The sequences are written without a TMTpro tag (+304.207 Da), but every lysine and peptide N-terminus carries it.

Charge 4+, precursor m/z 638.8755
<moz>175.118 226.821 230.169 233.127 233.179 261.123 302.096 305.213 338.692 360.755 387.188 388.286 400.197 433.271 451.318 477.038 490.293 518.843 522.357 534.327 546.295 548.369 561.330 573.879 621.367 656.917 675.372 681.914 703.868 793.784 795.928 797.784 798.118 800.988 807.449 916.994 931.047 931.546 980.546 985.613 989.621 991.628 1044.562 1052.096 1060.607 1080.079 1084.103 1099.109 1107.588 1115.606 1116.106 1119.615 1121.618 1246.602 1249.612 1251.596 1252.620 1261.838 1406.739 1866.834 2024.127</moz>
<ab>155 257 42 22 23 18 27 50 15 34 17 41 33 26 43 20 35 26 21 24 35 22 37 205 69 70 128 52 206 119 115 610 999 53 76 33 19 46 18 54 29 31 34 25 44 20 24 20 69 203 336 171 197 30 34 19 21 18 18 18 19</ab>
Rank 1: QGANPYRVTDALIEKLR - 0.99
PTMs: only the fixed ones | Elemental formula: C101[13C]14H192N28[15N]4O32 | Calculated mass: 2551.4732 Da | Error: -0.1 ppm | Intensity explained: 24% | Bond coverage: 10 of 16 | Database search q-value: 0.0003 | From protein: Elongation factor G 2 (fusA2, Q6MP77) | Protein positions: 143-159 | Protein's organism: Bdellovibrio bacteriovorus | Measured neutral mass: 2551.473 Da
Fragment ions: 175.118 (y1), 305.213 (tag ion), 360.755 (y3²⁺), 387.188 (int VTDA), 433.271 (b1), 490.293 (b2), 546.295 (b7²⁺), 561.330 (b3), 573.879 (y7²⁺), 675.372 (b4), 681.914 (y9²⁺), 703.868 (b10²⁺), 795.928 (b12²⁺), 800.988 (y11-NH3²⁺), 916.994 (b14²⁺), 931.047 (y13-NH3²⁺), 1052.096 (y16-NH3²⁺), 1060.607 (y16²⁺), 1406.739 (b10)

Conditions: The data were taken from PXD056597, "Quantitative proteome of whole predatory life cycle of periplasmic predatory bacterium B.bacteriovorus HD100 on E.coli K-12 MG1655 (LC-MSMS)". Sample origin: Bdellovibrio bacteriovorus HD100. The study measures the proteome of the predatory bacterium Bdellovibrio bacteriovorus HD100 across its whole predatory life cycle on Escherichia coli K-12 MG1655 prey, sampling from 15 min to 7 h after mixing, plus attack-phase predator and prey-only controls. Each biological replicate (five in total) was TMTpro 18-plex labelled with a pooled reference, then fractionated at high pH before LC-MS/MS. Sample details: strain: HD100 and K-12 MG1655; material: cell pellet; genotype: wild type; medium: Ca/HEPES buffer. Protease used: trypsin. The instrument was Orbitrap Fusion Lumos.